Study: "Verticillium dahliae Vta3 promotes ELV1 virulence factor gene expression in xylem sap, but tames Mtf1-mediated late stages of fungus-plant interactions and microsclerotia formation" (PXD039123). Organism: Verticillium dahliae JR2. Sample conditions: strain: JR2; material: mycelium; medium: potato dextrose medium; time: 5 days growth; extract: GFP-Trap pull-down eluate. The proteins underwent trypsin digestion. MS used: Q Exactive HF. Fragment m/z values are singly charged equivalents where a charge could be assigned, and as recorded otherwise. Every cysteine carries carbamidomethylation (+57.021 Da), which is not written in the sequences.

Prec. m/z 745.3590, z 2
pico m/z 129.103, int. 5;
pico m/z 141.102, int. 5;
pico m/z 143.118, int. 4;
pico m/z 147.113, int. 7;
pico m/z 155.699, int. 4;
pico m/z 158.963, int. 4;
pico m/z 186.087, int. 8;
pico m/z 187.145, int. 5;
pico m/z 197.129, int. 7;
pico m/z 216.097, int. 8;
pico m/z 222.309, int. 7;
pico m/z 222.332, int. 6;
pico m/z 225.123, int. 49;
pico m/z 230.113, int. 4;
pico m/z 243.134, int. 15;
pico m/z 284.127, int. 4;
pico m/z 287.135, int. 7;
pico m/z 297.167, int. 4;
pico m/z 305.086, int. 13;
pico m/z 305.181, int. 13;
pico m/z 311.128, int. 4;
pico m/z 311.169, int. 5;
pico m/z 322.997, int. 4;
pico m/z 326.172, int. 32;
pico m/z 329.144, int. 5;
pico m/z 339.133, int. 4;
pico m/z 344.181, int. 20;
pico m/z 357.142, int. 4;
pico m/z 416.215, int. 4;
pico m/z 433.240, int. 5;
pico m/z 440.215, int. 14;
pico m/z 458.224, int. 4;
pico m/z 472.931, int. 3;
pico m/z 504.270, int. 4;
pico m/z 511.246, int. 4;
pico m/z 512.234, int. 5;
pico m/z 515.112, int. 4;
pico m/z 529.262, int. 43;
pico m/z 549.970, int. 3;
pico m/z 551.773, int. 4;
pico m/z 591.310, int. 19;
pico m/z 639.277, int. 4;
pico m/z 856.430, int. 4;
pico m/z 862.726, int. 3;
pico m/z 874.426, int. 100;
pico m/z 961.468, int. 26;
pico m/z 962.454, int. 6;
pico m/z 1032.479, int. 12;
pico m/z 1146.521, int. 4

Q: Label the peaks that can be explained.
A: 147.113 y1 | 305.181 y3 | 433.240 y4 | 591.310 y6 | 874.426 y9 | 243.134 b2 | 344.181 b3 | 458.224 b4 | 529.262 b5 | 129.103 y1-H2O | 416.215 y4-NH3 | 225.123 b2-H2O | 326.172 b3-H2O | 440.215 b4-H2O | 511.246 b5-H2O | 512.234 b5-NH3 | 186.087 int. NA | 216.097 int. TN | 287.135 int. TNA

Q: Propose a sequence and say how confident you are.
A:
1. (ac)-SLTNASPADSAQSAK - 99%